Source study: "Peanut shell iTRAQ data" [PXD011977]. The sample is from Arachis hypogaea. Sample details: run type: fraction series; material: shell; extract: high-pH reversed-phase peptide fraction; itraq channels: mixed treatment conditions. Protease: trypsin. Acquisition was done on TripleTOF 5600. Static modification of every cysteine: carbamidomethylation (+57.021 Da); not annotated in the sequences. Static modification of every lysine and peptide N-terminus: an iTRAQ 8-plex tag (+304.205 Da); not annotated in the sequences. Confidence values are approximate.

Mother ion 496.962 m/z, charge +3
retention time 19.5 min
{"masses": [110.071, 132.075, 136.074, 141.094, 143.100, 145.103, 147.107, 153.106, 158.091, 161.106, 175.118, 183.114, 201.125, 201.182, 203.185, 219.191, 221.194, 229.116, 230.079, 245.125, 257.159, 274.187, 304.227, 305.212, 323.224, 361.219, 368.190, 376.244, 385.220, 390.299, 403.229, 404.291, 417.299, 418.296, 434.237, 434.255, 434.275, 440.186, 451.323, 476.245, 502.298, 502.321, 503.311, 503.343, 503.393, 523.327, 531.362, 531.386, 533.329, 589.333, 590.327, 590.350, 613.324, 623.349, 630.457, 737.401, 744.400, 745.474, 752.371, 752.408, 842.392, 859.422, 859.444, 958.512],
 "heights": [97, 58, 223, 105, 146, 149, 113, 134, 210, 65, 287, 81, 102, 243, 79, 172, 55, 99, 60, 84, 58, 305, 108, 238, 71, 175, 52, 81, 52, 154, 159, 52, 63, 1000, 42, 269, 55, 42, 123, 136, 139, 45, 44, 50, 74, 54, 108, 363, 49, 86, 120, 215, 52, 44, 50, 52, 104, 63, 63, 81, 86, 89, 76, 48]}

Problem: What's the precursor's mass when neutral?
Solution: Applying (m/z − 1.00728) × 3 yields 1487.864 Da.

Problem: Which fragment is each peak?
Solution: b1 = 418.30, b2 = 531.39, y2 = 274.19, y1 = 175.12, cleaved tag = 305.21, y1-NH3 = 158.09, y3 = 403.23, a1 = 390.30, y4 = 502.30, y6 = 744.40, VE-CO internal = 201.13, VE internal = 229.12, y7 = 859.42, y7-NH3 = 842.39, a2 = 503.39, b4 = 745.47, DN internal = 230.08, y2-NH3 = 257.16, y3-H2O = 385.22, y5-NH3 = 613.32, b3 = 630.46

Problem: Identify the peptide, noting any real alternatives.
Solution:
1. LLVDNQVEVR (99%)

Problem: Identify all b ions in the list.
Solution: b1, b2, b3 and b4.

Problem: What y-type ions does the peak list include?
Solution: y1, y2, y3, y4, y6 and y7.

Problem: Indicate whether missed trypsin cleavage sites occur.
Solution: Missed cleavages: none.

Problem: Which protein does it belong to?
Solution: Proteasome activator subunit 4 (Ahy_A01g004510, A0A445EW91), residues 1666 to 1675; it is shared, with other genes numbering 1.